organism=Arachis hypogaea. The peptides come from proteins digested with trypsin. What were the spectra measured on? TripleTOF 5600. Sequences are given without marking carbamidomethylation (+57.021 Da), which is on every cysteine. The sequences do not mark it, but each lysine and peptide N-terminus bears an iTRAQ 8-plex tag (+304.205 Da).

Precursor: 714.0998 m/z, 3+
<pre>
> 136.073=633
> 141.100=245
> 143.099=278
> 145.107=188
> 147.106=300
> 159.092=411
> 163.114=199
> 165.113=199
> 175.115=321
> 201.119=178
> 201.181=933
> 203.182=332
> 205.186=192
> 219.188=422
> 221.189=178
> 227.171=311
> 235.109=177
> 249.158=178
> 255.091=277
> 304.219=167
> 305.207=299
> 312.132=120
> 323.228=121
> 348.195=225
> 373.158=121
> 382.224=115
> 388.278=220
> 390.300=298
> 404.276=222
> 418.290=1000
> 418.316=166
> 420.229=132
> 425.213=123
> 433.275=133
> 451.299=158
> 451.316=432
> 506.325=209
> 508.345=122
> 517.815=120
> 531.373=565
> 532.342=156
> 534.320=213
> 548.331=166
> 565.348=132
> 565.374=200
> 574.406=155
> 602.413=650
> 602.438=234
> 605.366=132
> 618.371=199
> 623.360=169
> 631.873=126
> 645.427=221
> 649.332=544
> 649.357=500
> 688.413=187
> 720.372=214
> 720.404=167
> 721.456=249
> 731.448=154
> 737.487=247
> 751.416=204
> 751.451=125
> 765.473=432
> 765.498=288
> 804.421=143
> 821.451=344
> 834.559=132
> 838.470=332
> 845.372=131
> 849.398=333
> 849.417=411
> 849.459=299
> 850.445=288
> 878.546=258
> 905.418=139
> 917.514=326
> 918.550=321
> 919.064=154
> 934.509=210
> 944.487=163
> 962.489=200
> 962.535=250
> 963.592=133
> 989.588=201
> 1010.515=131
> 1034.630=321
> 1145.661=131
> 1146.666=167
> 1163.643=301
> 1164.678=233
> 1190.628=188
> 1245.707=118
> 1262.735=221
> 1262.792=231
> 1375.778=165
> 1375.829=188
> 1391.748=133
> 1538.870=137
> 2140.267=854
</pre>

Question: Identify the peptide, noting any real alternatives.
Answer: LLAYLVEAEINKR (99%)

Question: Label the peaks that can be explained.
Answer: 136.073 = imm. Y, 175.115 = y1, 304.219 = y2 2+, 390.300 = a1, 418.290 = b1, 517.815 = y6 2+, 531.373 = b2, 602.413 = b3, 623.360 = y8-NH3 2+, 631.873 = y8 2+, 688.413 = y9 2+, 721.456 = y3, 737.487 = a4, 765.473 = b4, 834.559 = y4, 963.592 = y5, 1034.630 = y6, 1145.661 = y7-H2O, 1146.666 = y7-H2O isotope, 1245.707 = y8-NH3, 1262.735 = y8, 1375.829 = y9, 1538.870 = y10

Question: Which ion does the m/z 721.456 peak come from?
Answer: What appears at m/z 721.456 is y3, namely the last 3 residues (NKR), charge 1+.

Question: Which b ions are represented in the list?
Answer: b1, b2, b3 and b4.